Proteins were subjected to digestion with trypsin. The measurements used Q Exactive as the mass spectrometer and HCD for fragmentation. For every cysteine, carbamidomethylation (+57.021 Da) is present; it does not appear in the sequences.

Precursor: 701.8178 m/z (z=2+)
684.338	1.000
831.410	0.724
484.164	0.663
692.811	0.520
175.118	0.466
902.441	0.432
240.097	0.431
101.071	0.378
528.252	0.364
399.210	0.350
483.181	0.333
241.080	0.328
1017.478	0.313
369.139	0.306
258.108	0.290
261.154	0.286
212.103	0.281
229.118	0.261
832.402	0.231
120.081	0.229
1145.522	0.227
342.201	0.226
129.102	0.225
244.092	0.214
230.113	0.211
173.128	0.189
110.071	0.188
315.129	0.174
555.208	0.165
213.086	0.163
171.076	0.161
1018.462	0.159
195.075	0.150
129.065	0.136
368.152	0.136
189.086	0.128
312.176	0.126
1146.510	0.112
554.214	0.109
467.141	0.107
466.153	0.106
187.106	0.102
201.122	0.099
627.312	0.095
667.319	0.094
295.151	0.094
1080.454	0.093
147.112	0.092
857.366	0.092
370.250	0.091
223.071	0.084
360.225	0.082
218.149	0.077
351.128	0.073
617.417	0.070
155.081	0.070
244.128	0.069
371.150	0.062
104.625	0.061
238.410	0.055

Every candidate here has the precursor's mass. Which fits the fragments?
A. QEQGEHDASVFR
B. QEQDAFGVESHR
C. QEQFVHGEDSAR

Answer: B

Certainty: confident, 99%
Annotated peaks:
101.071  a1
110.071  imm(H)
120.081  imm(F)
175.118  y1
201.122  internal VE-CO
229.118  internal VE
230.113  a2
240.097  b2-H2O
241.080  b2-NH3
244.092  internal QD
258.108  b2
295.151  y2-NH3
312.176  y2
315.129  internal QDA
368.152  b3-H2O
369.139  b3-NH3
399.210  y3
483.181  b4-H2O
484.164  b4-NH3
528.252  y4
554.214  b5-H2O
555.208  b5-NH3
627.312  y5
667.319  y6-NH3
684.338  y6
692.811  precursor-H2O++
831.410  y7
857.366  b8-H2O
902.441  y8
1017.478  y9
1145.522  y10